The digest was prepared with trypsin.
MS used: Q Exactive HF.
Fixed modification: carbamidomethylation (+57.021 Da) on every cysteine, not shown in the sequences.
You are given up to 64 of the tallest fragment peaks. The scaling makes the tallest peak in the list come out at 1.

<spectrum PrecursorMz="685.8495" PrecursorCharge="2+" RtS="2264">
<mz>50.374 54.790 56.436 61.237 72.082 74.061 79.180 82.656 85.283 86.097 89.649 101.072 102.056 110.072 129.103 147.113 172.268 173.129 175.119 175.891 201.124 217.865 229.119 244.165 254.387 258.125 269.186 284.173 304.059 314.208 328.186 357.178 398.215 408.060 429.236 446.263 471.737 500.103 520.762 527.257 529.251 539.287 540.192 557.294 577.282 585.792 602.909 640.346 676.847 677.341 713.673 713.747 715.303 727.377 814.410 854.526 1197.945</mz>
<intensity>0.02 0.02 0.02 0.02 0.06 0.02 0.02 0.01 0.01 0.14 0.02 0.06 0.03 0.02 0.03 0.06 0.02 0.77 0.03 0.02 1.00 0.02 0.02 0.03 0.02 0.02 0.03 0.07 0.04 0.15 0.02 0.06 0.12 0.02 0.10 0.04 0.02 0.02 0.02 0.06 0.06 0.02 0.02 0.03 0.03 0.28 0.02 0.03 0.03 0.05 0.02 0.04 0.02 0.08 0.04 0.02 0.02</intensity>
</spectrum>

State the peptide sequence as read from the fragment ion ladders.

The precursor at m/z 685.8495 with charge 2+ has a neutral mass of 1369.684 Da.

y ions: C-terminus first, starting mass water plus a proton (19.018):
y1 147.113: +128.095 = K
y2 284.173: +137.060 = H
y3 398.215: +114.042 = N
y4 527.257: +129.042 = E
y5 640.346: +113.089 = L/I
y6 727.377: +87.031 = S
y7 814.410: +87.033 = S
Beyond the last y ion, up to the whole peptide (MH+): 556.28 = an unread stretch

b-ion series, N-terminus onward, starting at 1.007 (a proton):
b2 201.124: +200.117 = tentatively L/I + S, or T + V, order unknown
b3 314.208: +113.084 = L/I
b4 429.236: +115.028 = D
b5 557.294: +128.058 = Q

The steps fix [200.117]LDQSSLENHK, where a mass stands for residues that they leave open. Mass does not tell L from I, so L stands for either.

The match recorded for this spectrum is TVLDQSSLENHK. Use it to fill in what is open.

200.117: TV, 200.116 by calculation
The whole peptide comes to 1369.684 Da, against 1369.684 measured.

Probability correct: 0.99
Peak assignments: 147.113: y1+ +K; 284.173: y2+ +H; 398.215: y3+ +N; 527.257: y4+ +E; 640.346: y5+ +L; 727.377: y6+ +S; 814.410: y7+ +S; 471.737: y8++ +Q; 529.251: y9++ +D; 585.792: y10++ +L; 201.124: b2+ +TV; 314.208: b3+ +L; 429.236: b4+ +D; 557.294: b5+ +Q; 129.103: y1-H2O+; 577.282: y10-NH3++; 539.287: b5-H2O+; 74.061: a1+; 173.129: a2+; 676.847: parent-H2O++; 677.341: parent-NH3++; 229.119: LD internal; 328.186: VLD internal; 357.178: LDQ internal; 72.082: imm. V; 86.097: imm. L/I; 101.072: imm. Q; 102.056: imm. E; 110.072: imm. H